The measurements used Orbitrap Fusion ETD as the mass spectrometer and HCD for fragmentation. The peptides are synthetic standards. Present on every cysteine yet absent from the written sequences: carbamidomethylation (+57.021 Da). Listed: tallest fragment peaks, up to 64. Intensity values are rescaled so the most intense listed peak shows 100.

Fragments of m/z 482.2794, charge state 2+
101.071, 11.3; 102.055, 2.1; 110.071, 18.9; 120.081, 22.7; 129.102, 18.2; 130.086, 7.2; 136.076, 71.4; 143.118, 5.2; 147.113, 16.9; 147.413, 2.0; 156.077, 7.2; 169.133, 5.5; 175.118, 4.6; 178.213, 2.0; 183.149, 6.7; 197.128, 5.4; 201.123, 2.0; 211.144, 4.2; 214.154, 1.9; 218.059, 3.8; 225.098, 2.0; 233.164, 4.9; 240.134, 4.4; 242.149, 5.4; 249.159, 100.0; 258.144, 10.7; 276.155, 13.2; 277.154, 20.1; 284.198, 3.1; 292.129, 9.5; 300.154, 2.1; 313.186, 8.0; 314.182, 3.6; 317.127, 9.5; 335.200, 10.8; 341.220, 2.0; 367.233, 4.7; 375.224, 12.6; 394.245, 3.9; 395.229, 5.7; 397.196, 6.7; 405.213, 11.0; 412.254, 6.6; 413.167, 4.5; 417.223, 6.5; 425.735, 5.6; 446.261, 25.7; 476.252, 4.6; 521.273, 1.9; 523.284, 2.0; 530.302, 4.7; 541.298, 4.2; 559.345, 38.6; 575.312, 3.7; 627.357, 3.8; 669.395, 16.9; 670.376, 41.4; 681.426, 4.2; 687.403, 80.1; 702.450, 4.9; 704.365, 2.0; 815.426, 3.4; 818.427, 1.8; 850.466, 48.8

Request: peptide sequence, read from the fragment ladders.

A precursor at m/z 482.2794 with charge 2+ means a neutral mass of 962.544 Da.

y ions, from the C-terminus, starting at water plus a proton (19.018):
y1 147.113: +128.095 = K
y2 276.155: +129.042 = E
y3 375.224: +99.069 = V
y4 446.261: +71.037 = A
y5 559.345: +113.084 = L/I
y6 687.403: +128.058 = Q
y7 850.466: +163.063 = Y
From the final y ion to the whole peptide (MH+): 113.09 = L/I

The b series goes from the N-terminus, and its starting value is a proton (1.007):
b2 277.154: +276.147 = maybe L/I + Y; order not shown
b3 405.213: +128.059 = Q

The peptide comes out as LYQLAVEK, calculated mass 962.544 Da. Telling L from I takes more than these masses.

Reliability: confident
Annotation:
| m/z | ion |
|---|---|
| 101.071 | Imm-Q |
| 102.055 | Imm-E |
| 129.102 | y1-H2O |
| 130.086 | y1-NH3 |
| 136.076 | Imm-Y |
| 147.113 | y1 |
| 214.154 | internal QL-CO |
| 242.149 | internal QL |
| 249.159 | a2 |
| 258.144 | y2-H2O |
| 276.155 | y2 |
| 277.154 | b2 |
| 284.198 | internal LAV |
| 292.129 | internal YQ |
| 300.154 | internal AVE |
| 313.186 | internal QLA |
| 335.200 | y6-H2O++ |
| 375.224 | y3 |
| 405.213 | b3 |
| 412.254 | internal QLAV |
| 417.223 | y7-NH3++ |
| 425.735 | y7++ |
| 446.261 | y4 |
| 476.252 | internal YQLA |
| 559.345 | y5 |
| 669.395 | y6-H2O |
| 687.403 | y6 |
| 850.466 | y7 |